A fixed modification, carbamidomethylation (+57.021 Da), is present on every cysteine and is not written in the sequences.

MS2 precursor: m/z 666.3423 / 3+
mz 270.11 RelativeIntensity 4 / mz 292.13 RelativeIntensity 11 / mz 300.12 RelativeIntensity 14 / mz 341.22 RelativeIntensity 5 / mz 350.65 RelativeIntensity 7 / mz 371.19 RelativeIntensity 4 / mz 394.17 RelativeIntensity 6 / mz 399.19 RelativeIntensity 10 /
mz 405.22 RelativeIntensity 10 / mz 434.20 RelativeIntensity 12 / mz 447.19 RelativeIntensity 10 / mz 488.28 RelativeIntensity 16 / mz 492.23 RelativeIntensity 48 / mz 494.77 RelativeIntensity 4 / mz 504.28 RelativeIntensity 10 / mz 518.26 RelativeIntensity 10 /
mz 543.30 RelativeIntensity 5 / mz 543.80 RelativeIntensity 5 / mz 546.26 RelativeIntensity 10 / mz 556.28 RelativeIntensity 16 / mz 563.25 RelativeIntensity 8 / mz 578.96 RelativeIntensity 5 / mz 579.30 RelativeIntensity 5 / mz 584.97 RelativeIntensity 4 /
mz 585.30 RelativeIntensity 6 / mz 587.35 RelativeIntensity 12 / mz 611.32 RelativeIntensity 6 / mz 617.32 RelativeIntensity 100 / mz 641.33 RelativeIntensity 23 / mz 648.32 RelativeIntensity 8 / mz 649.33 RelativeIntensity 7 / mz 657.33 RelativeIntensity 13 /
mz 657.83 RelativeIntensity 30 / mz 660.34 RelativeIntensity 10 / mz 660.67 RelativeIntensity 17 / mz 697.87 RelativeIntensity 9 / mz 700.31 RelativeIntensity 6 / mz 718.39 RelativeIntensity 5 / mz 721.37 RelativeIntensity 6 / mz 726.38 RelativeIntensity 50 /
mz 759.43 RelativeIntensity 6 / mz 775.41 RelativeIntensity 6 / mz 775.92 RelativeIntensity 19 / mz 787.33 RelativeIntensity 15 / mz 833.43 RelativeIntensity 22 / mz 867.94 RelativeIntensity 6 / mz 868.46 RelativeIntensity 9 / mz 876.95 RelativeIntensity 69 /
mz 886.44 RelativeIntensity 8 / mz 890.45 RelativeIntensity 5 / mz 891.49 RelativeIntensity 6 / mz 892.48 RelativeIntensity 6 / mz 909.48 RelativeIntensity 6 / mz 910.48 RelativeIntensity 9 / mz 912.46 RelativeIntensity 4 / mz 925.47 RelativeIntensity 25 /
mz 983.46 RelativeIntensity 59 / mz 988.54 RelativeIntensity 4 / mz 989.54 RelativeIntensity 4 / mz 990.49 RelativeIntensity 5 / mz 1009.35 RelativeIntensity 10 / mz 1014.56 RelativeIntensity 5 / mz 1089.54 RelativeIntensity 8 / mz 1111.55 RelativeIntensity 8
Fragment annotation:
* 434.20 = y4
* 563.25 = y5 +E
* 700.31 = y6 +H
* 350.65 = y6++
* 787.33 = y7 +S
* 394.17 = y7++
* 983.46 = y9 +PV
* 492.23 = y9++
* 1111.55 = y10 +K
* 556.28 = y10++
* 641.33 = y12++ +GI
* 697.87 = y13++ +L
* 726.38 = y14++ +G
* 775.92 = y15++ +V
* 833.43 = y16++ +D
* 876.95 = y17++ +S
* 584.97 = y17+++
* 925.47 = y18++ +P
* 617.32 = y18+++
* 447.19 = b4
* 546.26 = b5 +V
* 1014.56 = b10
* 867.94 = y17-H2O++
* 868.46 = b9-H2O
* 518.26 = a5
* 660.34 = prec-H2O+++
* 660.67 = prec-NH3+++
* 300.12 = int. PSD
* 341.22 = int. GLGI
* 399.19 = int. PSDV
* 585.30 = y17+++ iso1
Proposed sequence: FPSDVGLGIKPVSHEGSDR - very strong, 99%
Theoretical neutral mass: 1996.0014 Da
Share of listed intensity explained: 71%
Source protein: Isocitrate dehydrogenase [NADP] (icd, Q1D6J3)
Species: Myxococcus xanthus
Residues the ladder does not order: G8-I9, P11-V12, G16-R19

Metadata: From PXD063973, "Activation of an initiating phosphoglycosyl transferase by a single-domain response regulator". This one is from Myxococcus xanthus DK 1622. Sample conditions: strain: DK1622 background; material: cells. For digestion, trypsin was used. Instrument: Orbitrap Exploris 480 (fragmentation by HCD).